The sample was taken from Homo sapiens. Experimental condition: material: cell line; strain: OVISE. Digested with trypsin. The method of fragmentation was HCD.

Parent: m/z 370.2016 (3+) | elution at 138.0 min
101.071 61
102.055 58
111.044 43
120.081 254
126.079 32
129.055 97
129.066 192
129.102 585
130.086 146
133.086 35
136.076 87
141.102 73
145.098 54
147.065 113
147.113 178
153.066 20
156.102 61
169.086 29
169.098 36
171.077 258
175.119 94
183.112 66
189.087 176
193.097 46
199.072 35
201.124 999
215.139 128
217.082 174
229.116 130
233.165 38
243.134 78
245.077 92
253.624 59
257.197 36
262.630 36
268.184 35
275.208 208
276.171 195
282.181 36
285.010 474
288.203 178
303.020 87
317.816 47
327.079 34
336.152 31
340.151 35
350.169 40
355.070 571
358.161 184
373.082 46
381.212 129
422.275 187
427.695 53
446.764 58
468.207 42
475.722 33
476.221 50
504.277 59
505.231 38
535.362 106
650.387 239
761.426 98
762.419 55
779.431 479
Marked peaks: 147.113: y1; 275.208: y2; 422.275: y3; 535.362: y4; 268.184: y4 2+; 650.387: y5; 779.431: y6; 446.764: y7 2+; 504.277: y8 2+; 217.082: b2; 129.102: y1-H2O; 130.086: y1-NH3; 257.197: y2-H2O; 761.426: y6-H2O; 381.212: y6-H2O 2+; 199.072: b2-H2O; 189.087: a2; 340.151: DIE-H2O internal; 358.161: DIE internal; 505.231: EDLF internal; 102.055: E immonium; 120.081: F immonium
Ranking:
1) TDIEDLFKK (confident, 99%)
Modifications: none | Precursor mass error: +1.6 ppm | Bonds covered: 8 of 8 | Source protein: 1-phosphatidylinositol 4,5-bisphosphate phosphodiesterase beta-4 (PLCB4, Q15147) | Protein positions: 220-228 | Species: Homo sapiens | Order not fixed by the main ion series: none